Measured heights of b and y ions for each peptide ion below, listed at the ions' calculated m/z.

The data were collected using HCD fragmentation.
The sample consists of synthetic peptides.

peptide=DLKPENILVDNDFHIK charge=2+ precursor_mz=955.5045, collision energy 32
147.1128 <107>(y1+) 260.1969 <72>(y2+) 397.2558 <124>(y3+) 544.3242 <140>(y4+) 659.3511 <81>(y5+) 773.3940 <227>(y6+) 777.4016 <213>(y13++) 825.9097 <211>(b14++)
888.4210 <260>(y7+) 987.4894 <252>(y8+) 1100.5735 <403>(y9+) 1213.6576 <99>(y10+) 1327.7004 <182>(y11+) 1513.7533 <85>(b13+) 1553.7958 <999>(y13+)

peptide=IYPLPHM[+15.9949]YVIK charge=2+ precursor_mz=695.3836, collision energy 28
147.1128 <675>(y1+) 260.1969 <139>(y2+) 277.1547 <173>(b2+) 374.2074 <64>(b3+) 403.7151 <21>(y6++) 452.2415 <564>(y7++) 557.3099 <999>(y9++) 638.8416 <182>(y10++)
669.3640 <26>(y5+) 806.4229 <24>(y6+) 903.4757 <549>(y7+) 1016.5598 <243>(y8+) 1113.6125 <316>(y9+) 1130.5703 <190>(b9+)

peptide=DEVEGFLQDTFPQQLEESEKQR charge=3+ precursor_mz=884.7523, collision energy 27
175.1190 <52>(y1+) 245.0768 <999>(b2+) 303.1775 <45>(y2+) 344.1452 <439>(b3+) 388.6985 <29>(y6++) 431.2725 <73>(y3+) 453.2198 <29>(y7++) 473.1878 <127>(b4+)
509.7618 <26>(y8++) 530.2093 <105>(b5+) 647.3471 <89>(y5+) 677.2777 <166>(b6+) 686.3468 <565>(y11++) 759.8810 <182>(y12++) 776.3897 <81>(y6+) 790.3618 <106>(b7+)
810.4048 <244>(y13++) 867.9183 <495>(y14++) 905.4323 <107>(y7+) 931.9476 <590>(y15++) 988.4896 <659>(y16++) 1018.5164 <68>(y8+) 1062.0238 <145>(y17++) 1090.5345 <635>(y18++)
1155.0559 <423>(y19++) 1204.5901 <109>(y20++) 1371.6863 <348>(y11+) 1518.7546 <41>(y12+)

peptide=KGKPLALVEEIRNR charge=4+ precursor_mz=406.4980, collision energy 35
175.1190 <122>(y1+) 186.1237 <79>(b2+) 223.1351 <9>(y3++) 262.6814 <17>(b5++) 279.6772 <369>(y4++) 289.1619 <65>(y2+) 298.2000 <23>(b6++) 305.8384 <8>(y7+++)
314.2187 <69>(b3+) 344.1985 <159>(y5++) 354.7420 <9>(b7++) 408.7198 <393>(y6++) 411.2714 <22>(b4+) 437.2578 <73>(y11+++) 445.2630 <16>(y3+) 458.2540 <999>(y7++)
498.9632 <4>(y13+++) 514.7960 <784>(y8++) 524.3555 <17>(b5+) 550.3146 <862>(y9++) 558.3470 <26>(y4+) 595.3926 <42>(b6+) 606.8566 <163>(y10++) 655.3830 <259>(y11++)
687.3896 <19>(y5+) 708.4767 <13>(b7+) 816.4323 <31>(y6+) 915.5007 <14>(y7+)

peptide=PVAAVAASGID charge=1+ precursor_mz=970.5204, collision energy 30
197.1284 <160>(b2+) 268.1656 <480>(b3+) 339.2027 <999>(b4+) 438.2711 <514>(b5+) 509.3082 <453>(b6+) 580.3453 <262>(b7+) 667.3774 <158>(b8+) 724.3988 <147>(b9+)

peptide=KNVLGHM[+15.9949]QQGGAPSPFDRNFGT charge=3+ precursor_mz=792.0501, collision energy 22
120.0655 <13>(y1+) 177.0870 <12>(y2+) 243.1452 <13>(b2+) 342.2136 <28>(b3+) 398.7104 <13>(b7++) 455.2976 <53>(b4+) 462.7396 <41>(b8++) 477.2274 <149>(y8++)
512.3191 <12>(b5+) 520.7434 <9>(y9++) 526.7689 <135>(b9++) 555.2797 <61>(b10++) 569.2698 <598>(y10++) 583.7904 <110>(b11++) 594.2994 <42>(y5+) 604.7884 <28>(y11++)
619.3090 <999>(b12++) 649.3780 <45>(b6+) 661.8098 <13>(y13++) 667.8353 <61>(b13++) 709.3264 <32>(y6+) 711.3513 <216>(b14++) 725.8391 <16>(y14++) 759.8777 <18>(b15++)
789.8684 <15>(y15++) 796.4134 <20>(b7+) 833.4119 <31>(b16++) 856.3948 <25>(y7+) 863.3861 <45>(y16++) 890.9254 <30>(b17++) 924.4720 <23>(b8+) 931.9156 <28>(y17++)
953.4476 <206>(y8+) 960.4263 <70>(y18++) 968.9760 <12>(b18++) 1016.9683 <38>(y19++) 1025.9974 <18>(b19++) 1040.4796 <45>(y9+) 1052.5305 <22>(b9+) 1066.5026 <38>(y20++)
1123.5240 <106>(y21++) 1137.5323 <402>(y10+) 1208.5695 <12>(y11+) 1237.6106 <140>(b12+) 1265.5909 <19>(y12+) 1322.6124 <31>(y13+)

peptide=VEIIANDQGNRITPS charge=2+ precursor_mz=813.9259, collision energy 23
203.1026 <999>(y2+) 229.1183 <223>(b2+) 304.1503 <254>(y3+) 342.2024 <328>(b3+) 417.2344 <13>(y4+) 455.2864 <119>(b4+) 526.3235 <70>(b5+) 551.2678 <3>(y10++)
573.3355 <27>(y5+) 586.7864 <7>(y11++) 605.8124 <125>(b11++) 640.3665 <26>(b6+) 643.3284 <36>(y12++) 662.3544 <76>(b12++) 687.3784 <18>(y6+) 699.8704 <45>(y13++)
712.8782 <323>(b13++) 744.3999 <71>(y7+) 755.3934 <27>(b7+) 761.4046 <20>(b14++) 764.3917 <6>(y14++) 872.4584 <47>(y8+) 883.4520 <17>(b8+) 940.4734 <7>(b9+)
987.4854 <52>(y9+) 1054.5164 <10>(b10+) 1101.5283 <137>(y10+) 1172.5654 <187>(y11+) 1210.6174 <31>(b11+) 1285.6495 <62>(y12+) 1323.7015 <119>(b12+) 1398.7335 <17>(y13+)
1424.7493 <330>(b13+)

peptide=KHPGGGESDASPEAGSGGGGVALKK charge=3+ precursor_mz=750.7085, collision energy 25
147.1128 <24>(y1+) 266.1612 <165>(b2+) 275.2078 <15>(y2+) 501.2906 <24>(y12++) 512.2281 <45>(b11++) 614.3383 <161>(y14++) 625.2758 <48>(b13++) 657.8542 <30>(y15++)
660.7944 <67>(b14++) 689.3051 <60>(b15++) 693.3728 <38>(y16++) 732.8211 <50>(b16++) 750.3529 <999>(b8+) 761.3318 <38>(b17++) 786.4832 <23>(y9+) 873.5153 <29>(y10+)
930.5367 <74>(y11+) 944.4557 <26>(y22++) 992.9822 <556>(y23++) 1001.5738 <21>(y12+) 1023.4490 <60>(b11+) 1227.6692 <37>(y14+)

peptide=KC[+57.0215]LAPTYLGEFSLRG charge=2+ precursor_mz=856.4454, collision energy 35
232.1404 <20>(y2+) 289.1329 <197>(b2+) 345.2245 <20>(y3+) 402.2169 <105>(b3+) 432.2565 <28>(y4+) 473.2541 <263>(b4+) 474.2546 <34>(b8++) 570.3068 <8>(b5+)
579.3250 <133>(y5+) 620.3220 <31>(y11++) 655.8406 <9>(y12++) 671.3545 <10>(b6+) 708.3675 <24>(y6+) 765.3890 <168>(y7+) 834.4178 <17>(b7+) 878.4730 <115>(y8+)
947.5019 <10>(b8+) 1041.5364 <92>(y9+) 1133.5659 <8>(b10+) 1142.5841 <72>(y10+) 1239.6368 <999>(y11+) 1310.6740 <251>(y12+) 1423.7579 <106>(y13+) 1583.7887 <12>(y14+)

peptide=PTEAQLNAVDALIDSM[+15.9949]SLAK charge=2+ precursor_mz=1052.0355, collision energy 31
147.1128 <176>(y1+) 199.1077 <239>(b2+) 218.1499 <179>(y2+) 328.1503 <508>(b3+) 399.1874 <660>(b4+) 418.2660 <145>(y4+) 527.2460 <920>(b5+) 640.3301 <750>(b6+)
652.3334 <529>(y6+) 754.3730 <299>(b7+) 767.3604 <558>(y7+) 825.4101 <582>(b8+) 880.4445 <367>(y8+) 924.4785 <195>(b9+) 993.5285 <259>(y9+) 1039.5055 <213>(b10+)
1064.5657 <374>(y10+) 1110.5426 <176>(b11+) 1179.5925 <999>(y11+) 1278.6610 <733>(y12+) 1349.6981 <503>(y13+) 1463.7410 <760>(y14+) 1576.8251 <588>(y15+) 1704.8837 <136>(y16+)
1775.9208 <125>(y17+)

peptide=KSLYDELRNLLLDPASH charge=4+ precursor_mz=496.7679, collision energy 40
156.0768 <999>(y1+) 206.1030 <346>(y4++) 216.1343 <46>(b2+) 243.1088 <523>(y2+) 263.6164 <27>(y5++) 314.1459 <224>(y3+) 329.2183 <37>(b3+) 411.1987 <769>(y4+)
492.2816 <25>(b4+) 503.2718 <99>(b8++) 526.2256 <152>(y5+) 560.2933 <619>(b9++) 607.3086 <46>(b5+) 616.8353 <452>(b10++) 639.3097 <84>(y6+) 673.3774 <100>(b11++)
736.3512 <21>(b6+) 1119.5793 <47>(b9+) 1232.6633 <26>(b10+)